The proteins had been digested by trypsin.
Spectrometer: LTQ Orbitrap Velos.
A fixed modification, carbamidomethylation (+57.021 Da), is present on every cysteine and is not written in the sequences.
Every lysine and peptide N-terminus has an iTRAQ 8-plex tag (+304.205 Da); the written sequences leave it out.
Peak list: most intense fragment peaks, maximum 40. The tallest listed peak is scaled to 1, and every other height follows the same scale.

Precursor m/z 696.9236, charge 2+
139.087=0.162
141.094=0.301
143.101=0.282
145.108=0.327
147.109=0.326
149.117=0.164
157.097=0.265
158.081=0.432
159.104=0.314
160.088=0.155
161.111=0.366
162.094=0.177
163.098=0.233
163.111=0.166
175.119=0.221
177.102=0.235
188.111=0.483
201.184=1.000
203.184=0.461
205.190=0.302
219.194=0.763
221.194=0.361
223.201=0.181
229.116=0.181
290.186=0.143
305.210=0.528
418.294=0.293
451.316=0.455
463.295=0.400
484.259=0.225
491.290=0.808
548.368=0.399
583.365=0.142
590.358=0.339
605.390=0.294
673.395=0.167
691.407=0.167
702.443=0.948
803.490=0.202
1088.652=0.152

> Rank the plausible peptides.
* WVTPGPK (0.99)

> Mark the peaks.
cleaved tag (305.210) | y1 (451.316) | a1 (463.295) | b1 (491.290) | y2 (548.368) | b2 (590.358) | y3 (605.390) | b3-H2O (673.395) | b3 (691.407) | y4 (702.443) | y5 (803.490)

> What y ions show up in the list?
y1, y2, y3, y4 and y5.